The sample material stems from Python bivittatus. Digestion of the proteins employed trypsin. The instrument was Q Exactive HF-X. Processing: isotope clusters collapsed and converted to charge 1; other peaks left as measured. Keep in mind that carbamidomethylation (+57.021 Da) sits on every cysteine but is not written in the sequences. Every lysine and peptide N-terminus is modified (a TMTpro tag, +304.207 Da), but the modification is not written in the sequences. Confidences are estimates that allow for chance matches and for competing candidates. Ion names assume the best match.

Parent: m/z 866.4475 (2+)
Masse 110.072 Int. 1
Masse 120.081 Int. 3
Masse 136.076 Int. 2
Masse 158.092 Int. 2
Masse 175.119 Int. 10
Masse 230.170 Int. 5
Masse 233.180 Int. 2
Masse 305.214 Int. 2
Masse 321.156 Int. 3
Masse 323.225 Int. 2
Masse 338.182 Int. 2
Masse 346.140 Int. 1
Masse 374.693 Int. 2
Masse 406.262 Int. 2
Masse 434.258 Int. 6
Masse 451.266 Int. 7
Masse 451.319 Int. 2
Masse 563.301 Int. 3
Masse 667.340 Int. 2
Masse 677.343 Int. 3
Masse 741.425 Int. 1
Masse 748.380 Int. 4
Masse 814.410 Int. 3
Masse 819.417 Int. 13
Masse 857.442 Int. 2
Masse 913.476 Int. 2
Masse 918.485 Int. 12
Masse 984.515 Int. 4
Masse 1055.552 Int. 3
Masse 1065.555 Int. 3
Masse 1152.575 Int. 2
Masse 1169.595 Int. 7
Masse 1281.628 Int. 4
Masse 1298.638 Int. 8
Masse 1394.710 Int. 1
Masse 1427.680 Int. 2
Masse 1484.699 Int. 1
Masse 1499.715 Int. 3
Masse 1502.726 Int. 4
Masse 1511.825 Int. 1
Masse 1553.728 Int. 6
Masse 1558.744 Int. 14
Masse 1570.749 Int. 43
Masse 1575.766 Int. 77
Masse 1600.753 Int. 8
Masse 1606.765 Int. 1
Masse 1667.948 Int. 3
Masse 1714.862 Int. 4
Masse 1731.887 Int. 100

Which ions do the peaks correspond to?
- 120.081: immonium F
- 136.076: immonium Y
- 158.092: y1-NH3
- 175.119: y1
- 305.214: cleaved tag
- 321.156: y2-NH3
- 338.182: y2
- 406.262: a1
- 434.258: b1
- 451.266: y3
- 563.301: b2
- 667.340: y5
- 677.343: b3
- 748.380: b4
- 814.410: y6
- 819.417: b5
- 857.442: parent-H2O(2+)
- 913.476: y7
- 918.485: b6
- 984.515: y8
- 1055.552: y9
- 1065.555: b7
- 1152.575: b8
- 1169.595: y10
- 1281.628: b9
- 1298.638: y11
- 1394.710: b10
- 1731.887: parent

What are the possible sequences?
EENAAVFSELYR, 0.99

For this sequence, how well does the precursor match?
Computed m/z 866.4473, giving +0.3 ppm error.

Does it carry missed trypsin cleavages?
Zero.

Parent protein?
Gamma-tubulin complex component 3 (TUBGCP3, A0A9F2N8T1), residues 147 to 158.

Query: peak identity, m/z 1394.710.
m/z: 1394.710 | Ion: b10 | Description: the first 10 residues (EENAAVFSEL), charge 1+